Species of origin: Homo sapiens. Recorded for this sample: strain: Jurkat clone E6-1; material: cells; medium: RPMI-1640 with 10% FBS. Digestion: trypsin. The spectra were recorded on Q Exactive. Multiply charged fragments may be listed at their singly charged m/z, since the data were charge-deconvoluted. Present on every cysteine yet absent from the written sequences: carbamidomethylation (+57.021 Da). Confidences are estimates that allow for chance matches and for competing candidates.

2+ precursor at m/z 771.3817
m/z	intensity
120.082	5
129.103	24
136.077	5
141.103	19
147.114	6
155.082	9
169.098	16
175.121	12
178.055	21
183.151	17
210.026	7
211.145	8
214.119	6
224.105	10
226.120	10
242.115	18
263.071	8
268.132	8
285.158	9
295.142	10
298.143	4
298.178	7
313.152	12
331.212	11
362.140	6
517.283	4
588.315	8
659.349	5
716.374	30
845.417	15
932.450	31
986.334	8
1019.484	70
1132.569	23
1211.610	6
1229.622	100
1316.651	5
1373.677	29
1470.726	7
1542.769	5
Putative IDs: {"APGSPLSSEGAAGEGVR": "99%"}
Theoretical neutral mass: 1540.7481 Da
Mass error: +0.5 ppm
Share of listed intensity explained: 81%
Bond coverage: 13 of 16
Source protein: CapZ-interacting protein (RCSD1, Q6JBY9)
Protein positions: 213-229
Protein's organism: Homo sapiens
Neutral mass: 1540.749 Da
Marked peaks: 141.103: a2, 155.082: internal PG, 169.098: b2, 175.121: y1, 183.151: internal PL-28, 211.145: internal PL, 224.105: internal PGS-18, 226.120: b3, 242.115: internal PGS, 285.158: a4, 295.142: b4-18, 298.178: internal SPL, 313.152: b4, 331.212: y3, 588.315: y6, 659.349: y7, 716.374: y8, 845.417: y9, 932.450: y10, 1019.484: y11, 1132.569: y12, 1211.610: y13-18, 1229.622: y13, 1316.651: y14, 1373.677: y15, 1470.726: y16